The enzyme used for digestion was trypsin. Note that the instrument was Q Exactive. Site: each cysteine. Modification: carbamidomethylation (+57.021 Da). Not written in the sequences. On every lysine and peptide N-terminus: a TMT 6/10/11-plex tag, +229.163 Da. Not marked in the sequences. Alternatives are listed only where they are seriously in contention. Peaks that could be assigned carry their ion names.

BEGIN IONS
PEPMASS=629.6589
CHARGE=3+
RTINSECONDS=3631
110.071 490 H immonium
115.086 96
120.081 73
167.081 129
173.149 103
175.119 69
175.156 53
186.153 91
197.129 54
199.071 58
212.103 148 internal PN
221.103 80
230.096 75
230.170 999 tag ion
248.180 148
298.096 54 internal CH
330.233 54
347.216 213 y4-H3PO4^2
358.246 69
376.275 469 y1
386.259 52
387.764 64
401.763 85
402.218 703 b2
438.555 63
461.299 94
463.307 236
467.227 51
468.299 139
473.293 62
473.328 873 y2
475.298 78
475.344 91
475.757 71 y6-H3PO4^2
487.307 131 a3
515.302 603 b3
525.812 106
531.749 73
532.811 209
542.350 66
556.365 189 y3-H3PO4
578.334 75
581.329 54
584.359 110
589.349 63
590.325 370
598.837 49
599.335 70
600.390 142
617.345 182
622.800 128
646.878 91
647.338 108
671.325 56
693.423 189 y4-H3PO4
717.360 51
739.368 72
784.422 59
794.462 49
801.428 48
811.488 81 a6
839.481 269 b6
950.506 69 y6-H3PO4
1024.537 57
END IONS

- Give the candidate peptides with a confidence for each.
  #1 GDILPNPCHT(ph)PK, probability 99%